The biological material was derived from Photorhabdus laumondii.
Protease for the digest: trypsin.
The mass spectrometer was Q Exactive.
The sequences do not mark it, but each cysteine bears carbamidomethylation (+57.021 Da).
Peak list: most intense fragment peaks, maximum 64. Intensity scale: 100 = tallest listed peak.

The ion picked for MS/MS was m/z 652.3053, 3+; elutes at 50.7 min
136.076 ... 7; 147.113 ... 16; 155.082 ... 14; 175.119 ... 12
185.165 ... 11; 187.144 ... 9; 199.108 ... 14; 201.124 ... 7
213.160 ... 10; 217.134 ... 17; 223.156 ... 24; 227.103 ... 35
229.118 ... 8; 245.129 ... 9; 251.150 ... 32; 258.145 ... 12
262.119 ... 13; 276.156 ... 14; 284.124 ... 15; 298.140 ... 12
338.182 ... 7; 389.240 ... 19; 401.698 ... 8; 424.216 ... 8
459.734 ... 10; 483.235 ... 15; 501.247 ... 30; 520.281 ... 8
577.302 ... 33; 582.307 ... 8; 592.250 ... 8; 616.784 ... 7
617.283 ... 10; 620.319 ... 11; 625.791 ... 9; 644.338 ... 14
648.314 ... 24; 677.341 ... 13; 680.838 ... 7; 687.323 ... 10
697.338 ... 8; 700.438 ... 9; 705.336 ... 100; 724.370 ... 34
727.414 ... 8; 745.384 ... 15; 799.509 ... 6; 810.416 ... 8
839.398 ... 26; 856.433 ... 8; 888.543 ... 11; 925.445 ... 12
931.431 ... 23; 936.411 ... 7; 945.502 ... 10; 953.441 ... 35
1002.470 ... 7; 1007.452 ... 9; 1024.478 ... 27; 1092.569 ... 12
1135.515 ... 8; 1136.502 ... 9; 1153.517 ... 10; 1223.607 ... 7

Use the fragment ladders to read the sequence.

Precursor m/z 652.3053, charge 3+, neutral mass 1953.894 Da.

Here is the y series, read from the C-terminus and starting from water plus a proton (19.018):
y1 147.113: +128.095 = K
y2 276.156: +129.043 = E
y3 389.240: +113.084 = L/I
y4 520.281: +131.041 = M
y5 577.302: +57.021 = G
y6 724.370: +147.068 = F
y7 839.398: +115.028 = D
y8 953.441: +114.043 = N
y9 1024.478: +71.037 = A
y10 1153.517: +129.039 = E
Step from the last y ion to MH+: 801.38 = residues not identified by this step

Stepping through the b ions from the N-terminus, beginning from a proton (1.007):
b2 251.150: +250.143 = a gap that fits H + L/I (order open)
b3 338.182: +87.032 = S
b4 501.247: +163.065 = Y
b5 648.314: +147.067 = F
b6 705.336: +57.022 = G
b8 931.431: +226.095 = a gap that fits E + P (order open)
b9 1002.470: +71.039 = A

Between the cleavages of b 705.336 and y 1153.517, by the precursor mass: 97.06 = P

Result: {250.143}SYFGPEANDFGMLEK, incomplete where a mass is shown. L is written for L/I.

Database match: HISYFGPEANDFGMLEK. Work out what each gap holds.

HI accounts for the 250.143 gap (calc. 250.143).
Its calculated mass is 1953.893 Da, and the precursor gives 1953.894.

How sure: 0.99
Fragment assignments: y1 = 147.113, y2 = 276.156, y3 = 389.240, y4 = 520.281, y5 = 577.302, y6 = 724.370, y7 = 839.398, y8 = 953.441, y9 = 1024.478, y10 = 1153.517, y11^2 = 625.791, b2 = 251.150, b3 = 338.182, b4 = 501.247, b5 = 648.314, b6 = 705.336, b7^2 = 401.698, b8 = 931.431, b9 = 1002.470, y2-H2O = 258.145, y8-NH3 = 936.411, y9-NH3 = 1007.452, y10-H2O = 1135.515, y10-NH3 = 1136.502, y11-H2O^2 = 616.784, y11-NH3^2 = 617.283, b4-H2O = 483.235, b6-H2O = 687.323, a2 = 223.156, a5 = 620.319, a6 = 677.341, int GP = 155.082, int PE-CO = 199.108, int IS = 201.124, int ML-CO = 217.134, int PE = 227.103, int ML = 245.129, int GPE = 284.124, int PEA = 298.140, immonium Y = 136.076
Another precursor seems to contribute: LVFSITPDASVR (2+, m/z 652.86): y1 = 175.119, b2 = 213.160, y6 = 644.338, y7 = 745.384, y9 = 945.502, y10 = 1092.569